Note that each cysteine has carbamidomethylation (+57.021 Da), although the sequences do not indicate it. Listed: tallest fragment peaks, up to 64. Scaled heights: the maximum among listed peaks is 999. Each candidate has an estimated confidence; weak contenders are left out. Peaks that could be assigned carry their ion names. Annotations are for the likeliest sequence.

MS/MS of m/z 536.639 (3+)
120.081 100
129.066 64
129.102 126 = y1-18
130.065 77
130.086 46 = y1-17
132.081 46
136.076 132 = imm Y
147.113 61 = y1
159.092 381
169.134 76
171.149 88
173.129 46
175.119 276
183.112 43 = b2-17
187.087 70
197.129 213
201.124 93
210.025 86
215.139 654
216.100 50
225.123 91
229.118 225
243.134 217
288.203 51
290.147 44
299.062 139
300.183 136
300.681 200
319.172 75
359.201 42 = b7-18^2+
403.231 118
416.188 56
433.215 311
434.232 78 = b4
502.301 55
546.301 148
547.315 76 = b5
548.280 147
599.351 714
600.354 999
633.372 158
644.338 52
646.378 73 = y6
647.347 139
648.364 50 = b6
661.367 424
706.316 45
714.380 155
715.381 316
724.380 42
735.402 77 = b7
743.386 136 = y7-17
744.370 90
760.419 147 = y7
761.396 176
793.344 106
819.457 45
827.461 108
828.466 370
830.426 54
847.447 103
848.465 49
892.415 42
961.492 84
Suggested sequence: KAAYLTSLNSADLLK [fairly confident]
Modifications: none
Elemental formula: C72H122N18O23
Monoisotopic mass: 1606.8930 Da
Backbone bonds with an ion: 7 of 14
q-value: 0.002
From protein: Myosin-4 (Myh4, Q5SX39)
Location: 386-400
Protein's organism: Mus musculus
Measured neutral mass: 1606.895 Da
Order taken from the database: K1-Y4, S10-L14

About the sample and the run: Organism of origin: Mus musculus. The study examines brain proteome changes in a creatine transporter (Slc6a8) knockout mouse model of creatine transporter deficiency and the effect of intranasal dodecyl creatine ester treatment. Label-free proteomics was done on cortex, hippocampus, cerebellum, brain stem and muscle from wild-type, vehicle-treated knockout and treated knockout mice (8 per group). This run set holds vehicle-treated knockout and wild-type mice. Proteins were proteolysed with trypsin. Spectra were recorded on Q Exactive HF using HCD fragmentation.